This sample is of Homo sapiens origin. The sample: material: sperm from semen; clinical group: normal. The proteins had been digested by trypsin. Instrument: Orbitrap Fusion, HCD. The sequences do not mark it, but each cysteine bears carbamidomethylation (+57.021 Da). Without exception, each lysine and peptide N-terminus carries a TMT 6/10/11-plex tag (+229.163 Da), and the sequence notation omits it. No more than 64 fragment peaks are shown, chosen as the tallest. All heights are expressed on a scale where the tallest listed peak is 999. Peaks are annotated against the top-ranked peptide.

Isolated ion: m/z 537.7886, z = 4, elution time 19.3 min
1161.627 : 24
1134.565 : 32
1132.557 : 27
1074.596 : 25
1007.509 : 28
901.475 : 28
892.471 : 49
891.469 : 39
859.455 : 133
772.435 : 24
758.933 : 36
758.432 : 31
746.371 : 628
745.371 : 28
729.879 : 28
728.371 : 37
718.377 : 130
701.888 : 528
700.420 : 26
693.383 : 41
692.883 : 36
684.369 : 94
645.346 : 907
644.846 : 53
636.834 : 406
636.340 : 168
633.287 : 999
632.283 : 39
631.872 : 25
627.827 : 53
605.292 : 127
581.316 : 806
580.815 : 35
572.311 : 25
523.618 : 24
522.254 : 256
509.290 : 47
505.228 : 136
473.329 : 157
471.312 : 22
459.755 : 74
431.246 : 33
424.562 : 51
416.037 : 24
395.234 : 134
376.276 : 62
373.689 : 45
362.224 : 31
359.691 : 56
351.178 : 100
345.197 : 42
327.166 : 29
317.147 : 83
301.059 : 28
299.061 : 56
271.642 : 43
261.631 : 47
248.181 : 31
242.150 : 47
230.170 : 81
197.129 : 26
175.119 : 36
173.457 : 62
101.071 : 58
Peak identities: y1+ (376.276) | y2+ (473.329) | y4++ (395.234) | y5++ (459.755) | y6++ (509.290) | y7+ (1074.596) | y8+ (1161.627) | y8++ (581.316) | y9++ (645.346) | y10++ (701.888) | y11++ (758.432) | b1+ (345.197) | b2+ (505.228) | b3+ (633.287) | b4+ (746.371) | b5+ (859.455) | y4-NH3+ (772.435) | y5-NH3+ (901.475) | y8-H2O++ (572.311) | y9-H2O++ (636.340) | y9-NH3++ (636.834) | y10-H2O++ (692.883) | a3+ (605.292) | a4+ (718.377) | internal-QI (242.150) | imm Q (101.071) | intact tag (230.170) | y10-H2O++ isotope (693.383) | y11++ isotope (758.933)
Interpretation: DCQILQSGVECRPK (confidence 0.99)
Elemental formula: C84[13C]8H156N24[15N]2O28S2
Theoretical neutral mass: 2147.1233 Da
Precursor error: +0.9 ppm
Explained intensity: 78%
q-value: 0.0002
Organism: Homo sapiens
Residues whose order the peaks leave open: C11-R12